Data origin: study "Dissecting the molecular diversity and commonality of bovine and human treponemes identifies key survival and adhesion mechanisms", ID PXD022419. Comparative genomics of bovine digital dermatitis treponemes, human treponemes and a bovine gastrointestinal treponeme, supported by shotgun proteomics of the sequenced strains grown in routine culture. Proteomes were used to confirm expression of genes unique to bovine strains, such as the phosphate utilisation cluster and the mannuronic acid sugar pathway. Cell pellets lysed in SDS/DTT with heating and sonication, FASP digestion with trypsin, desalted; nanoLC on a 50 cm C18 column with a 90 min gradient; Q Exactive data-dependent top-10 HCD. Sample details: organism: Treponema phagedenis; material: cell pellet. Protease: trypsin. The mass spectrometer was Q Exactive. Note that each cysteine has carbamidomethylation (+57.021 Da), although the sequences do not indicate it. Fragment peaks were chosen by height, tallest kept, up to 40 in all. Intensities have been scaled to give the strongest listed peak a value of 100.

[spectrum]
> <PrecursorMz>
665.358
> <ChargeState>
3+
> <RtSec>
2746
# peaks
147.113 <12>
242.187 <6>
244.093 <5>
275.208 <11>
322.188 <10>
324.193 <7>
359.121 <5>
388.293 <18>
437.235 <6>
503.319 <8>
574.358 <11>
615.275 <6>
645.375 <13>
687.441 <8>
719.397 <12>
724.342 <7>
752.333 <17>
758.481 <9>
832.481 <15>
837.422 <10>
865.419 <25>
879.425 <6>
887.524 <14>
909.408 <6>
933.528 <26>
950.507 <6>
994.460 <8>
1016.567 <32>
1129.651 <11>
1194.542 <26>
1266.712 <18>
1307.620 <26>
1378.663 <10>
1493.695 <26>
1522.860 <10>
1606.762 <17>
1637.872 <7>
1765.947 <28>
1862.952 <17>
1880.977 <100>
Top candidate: IN(+0.98)GADKQHIEEAIADLKK (strong)
Mods: deamidation on N2
Elemental formula: C86H144N24O30
Calculated monoisotopic mass: 1993.0480 Da
Matched intensity: 66%
Backbone bonds with an ion: 15 of 17
From protein: Chaperone protein DnaK (dnaK, A0A0B7GVT9)
Residues: 551-568
What each peak is:
ion	m/z
y1+	147.11
internal LK	242.19
internal N(+0.98)GA	244.09
y2+	275.21
internal N(+0.98)GAD	359.12
y3+	388.29
y4+	503.32
y5+	574.36
y6+	687.44
y7+	758.48
a8+	837.42
b8+	865.42
y8+	887.52
y9+	1016.57
y10+	1129.65
y11+	1266.71
b12+	1307.62
y13+	1522.86
b15+	1606.76
y14+	1637.87
y16+	1765.95
y17-H2O+	1862.95
y17+	1880.98